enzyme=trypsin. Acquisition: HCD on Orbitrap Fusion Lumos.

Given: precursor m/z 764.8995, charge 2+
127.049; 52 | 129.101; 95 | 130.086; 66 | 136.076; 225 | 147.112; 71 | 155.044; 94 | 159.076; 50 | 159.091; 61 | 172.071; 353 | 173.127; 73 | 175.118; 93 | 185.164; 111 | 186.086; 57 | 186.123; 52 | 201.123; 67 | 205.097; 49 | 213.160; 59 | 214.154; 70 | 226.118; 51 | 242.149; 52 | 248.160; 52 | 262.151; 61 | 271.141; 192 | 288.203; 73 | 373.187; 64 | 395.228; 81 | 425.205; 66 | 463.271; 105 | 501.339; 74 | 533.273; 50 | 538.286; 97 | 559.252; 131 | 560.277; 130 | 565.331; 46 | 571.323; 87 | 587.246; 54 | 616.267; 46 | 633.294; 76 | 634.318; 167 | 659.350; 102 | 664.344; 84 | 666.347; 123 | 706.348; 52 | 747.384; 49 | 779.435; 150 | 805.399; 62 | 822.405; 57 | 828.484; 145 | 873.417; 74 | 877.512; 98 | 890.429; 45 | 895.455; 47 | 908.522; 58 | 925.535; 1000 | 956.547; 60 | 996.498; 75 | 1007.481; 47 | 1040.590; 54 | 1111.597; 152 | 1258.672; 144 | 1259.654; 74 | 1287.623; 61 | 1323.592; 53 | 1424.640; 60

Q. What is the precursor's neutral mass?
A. 1527.784 Da, found by subtracting 1.00728 from the m/z and multiplying the difference by 2.

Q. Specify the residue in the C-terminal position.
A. Lysine (K)

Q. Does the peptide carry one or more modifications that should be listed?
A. Nope.

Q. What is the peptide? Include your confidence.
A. GNVFGEPPTELQIK 90%

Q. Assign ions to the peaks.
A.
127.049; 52 [?] | 129.101; 95 [y1-H2O] | 130.086; 66 [y1-NH3] | 136.076; 225 [?] | 147.112; 71 [y1] | 155.044; 94 [b2-NH3] | 159.076; 50 [?] | 159.091; 61 [?] | 172.071; 353 [b2] | 173.127; 73 [?] | 175.118; 93 [?] | 185.164; 111 [?] | 186.086; 57 [?] | 186.123; 52 [?] | 201.123; 67 [?] | 205.097; 49 [?] | 213.160; 59 [?] | 214.154; 70 [?] | 226.118; 51 [?] | 242.149; 52 [?] | 248.160; 52 [?] | 262.151; 61 [?] | 271.141; 192 [b3] | 288.203; 73 [?] | 373.187; 64 [?] | 395.228; 81 [?] | 425.205; 66 [internal EPPT] | 463.271; 105 [y8²⁺] | 501.339; 74 [y4] | 533.273; 50 [?] | 538.286; 97 [internal PPTEL] | 559.252; 131 [?] | 560.277; 130 [?] | 565.331; 46 [?] | 571.323; 87 [?] | 587.246; 54 [b6-NH3] | 616.267; 46 [?] | 633.294; 76 [?] | 634.318; 167 [?] | 659.350; 102 [?] | 664.344; 84 [?] | 666.347; 123 [internal PPTELQ] | 706.348; 52 [?] | 747.384; 49 [?] | 779.435; 150 [?] | 805.399; 62 [?] | 822.405; 57 [?] | 828.484; 145 [y7] | 873.417; 74 [?] | 877.512; 98 [?] | 890.429; 45 [?] | 895.455; 47 [?] | 908.522; 58 [?] | 925.535; 1000 [y8] | 956.547; 60 [?] | 996.498; 75 [?] | 1007.481; 47 [?] | 1040.590; 54 [?] | 1111.597; 152 [y10] | 1258.672; 144 [y11] | 1259.654; 74 [?] | 1287.623; 61 [?] | 1323.592; 53 [?] | 1424.640; 60 [?]